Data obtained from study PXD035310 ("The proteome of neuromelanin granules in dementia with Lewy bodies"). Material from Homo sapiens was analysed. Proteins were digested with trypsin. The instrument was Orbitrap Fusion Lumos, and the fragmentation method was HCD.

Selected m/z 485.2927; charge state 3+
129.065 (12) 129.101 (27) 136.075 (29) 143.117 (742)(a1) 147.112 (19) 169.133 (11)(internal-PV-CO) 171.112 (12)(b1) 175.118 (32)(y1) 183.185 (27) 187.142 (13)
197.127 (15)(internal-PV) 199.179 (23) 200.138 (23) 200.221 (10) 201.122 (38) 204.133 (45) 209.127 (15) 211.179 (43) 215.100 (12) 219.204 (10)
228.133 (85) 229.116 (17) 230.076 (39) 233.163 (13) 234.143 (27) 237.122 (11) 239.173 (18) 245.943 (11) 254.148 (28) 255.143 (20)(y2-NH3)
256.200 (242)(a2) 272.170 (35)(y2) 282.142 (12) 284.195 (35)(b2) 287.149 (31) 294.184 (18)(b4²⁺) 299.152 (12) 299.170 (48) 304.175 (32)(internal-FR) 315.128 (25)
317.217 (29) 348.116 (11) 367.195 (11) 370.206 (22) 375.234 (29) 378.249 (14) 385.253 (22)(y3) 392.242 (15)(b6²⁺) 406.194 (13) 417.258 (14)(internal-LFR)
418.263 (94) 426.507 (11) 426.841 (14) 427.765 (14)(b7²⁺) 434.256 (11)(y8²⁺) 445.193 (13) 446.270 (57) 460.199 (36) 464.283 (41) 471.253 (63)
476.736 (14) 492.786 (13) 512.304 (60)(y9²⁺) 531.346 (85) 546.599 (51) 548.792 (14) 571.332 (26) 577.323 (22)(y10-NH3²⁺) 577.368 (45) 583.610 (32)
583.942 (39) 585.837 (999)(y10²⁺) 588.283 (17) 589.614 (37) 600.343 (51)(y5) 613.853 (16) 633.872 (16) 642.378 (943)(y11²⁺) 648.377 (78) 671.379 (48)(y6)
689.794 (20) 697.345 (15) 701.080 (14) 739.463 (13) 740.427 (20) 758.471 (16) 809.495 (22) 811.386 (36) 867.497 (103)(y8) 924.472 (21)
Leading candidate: (+57.02)-ILFRPVASQLPR
Certainty: favoured, 80%
Runners-up: other - outside chance, 20%
Neutral mass: 1452.856 Da